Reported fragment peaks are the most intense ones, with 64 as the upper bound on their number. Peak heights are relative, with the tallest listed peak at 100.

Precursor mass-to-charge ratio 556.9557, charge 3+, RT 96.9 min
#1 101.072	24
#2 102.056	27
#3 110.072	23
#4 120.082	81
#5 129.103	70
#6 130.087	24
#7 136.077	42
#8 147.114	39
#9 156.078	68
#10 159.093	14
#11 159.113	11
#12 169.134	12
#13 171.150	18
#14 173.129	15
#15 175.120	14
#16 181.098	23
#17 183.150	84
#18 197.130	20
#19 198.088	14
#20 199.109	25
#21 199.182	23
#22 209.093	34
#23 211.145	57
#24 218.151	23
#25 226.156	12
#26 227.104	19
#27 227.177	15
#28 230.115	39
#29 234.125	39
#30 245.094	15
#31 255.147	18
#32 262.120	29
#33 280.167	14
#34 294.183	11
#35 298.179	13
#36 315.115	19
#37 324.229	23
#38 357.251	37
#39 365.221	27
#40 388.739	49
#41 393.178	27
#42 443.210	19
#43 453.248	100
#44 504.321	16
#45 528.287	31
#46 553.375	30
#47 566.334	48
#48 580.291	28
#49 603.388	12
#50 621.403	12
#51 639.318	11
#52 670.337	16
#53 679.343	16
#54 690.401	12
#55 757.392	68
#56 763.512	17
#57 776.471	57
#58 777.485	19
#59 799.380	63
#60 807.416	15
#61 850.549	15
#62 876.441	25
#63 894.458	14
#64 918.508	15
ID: KPGC(+57.02)LNEITQYFAK
Confidence: confident, 99%
Mods: carbamidomethylation on C4 | Elemental formula: C75H117N19O22S | Backbone bonds with an ion: 9 of 13 | Protein match: Phosphatidylglycerophosphatase (CAALFM_C601340CA, A0A1D8PPL4) | Location: 123-136 | Species: Candida albicans | Measured neutral mass: 1667.845 Da | Residues whose order the peaks leave open: K1-P2, G3-C4, L5-N6, T9-Q10
Ion assignments: 101.072 immonium Q, 102.056 immonium E, 120.082 immonium F, 129.103 y1-H2O, 130.087 y1-NH3, 136.077 immonium Y, 147.114 y1, 218.151 y2, 226.156 b2, 315.115 internal PGC(+57.02), 365.221 y3, 393.178 internal TQY, 443.210 b4, 528.287 y4, 639.318 y5-NH3, 670.337 b6, 757.392 y6, 799.380 b7, 894.458 b8-H2O

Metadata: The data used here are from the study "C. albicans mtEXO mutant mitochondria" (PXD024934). The specimen is from Candida albicans. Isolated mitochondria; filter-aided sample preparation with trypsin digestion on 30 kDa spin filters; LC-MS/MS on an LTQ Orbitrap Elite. Recorded for this sample: material: isolated mitochondria; extract: FASP trypsin digest. Peptides were produced with trypsin as the protease. Instrument: LTQ Orbitrap Elite (fragmentation by HCD).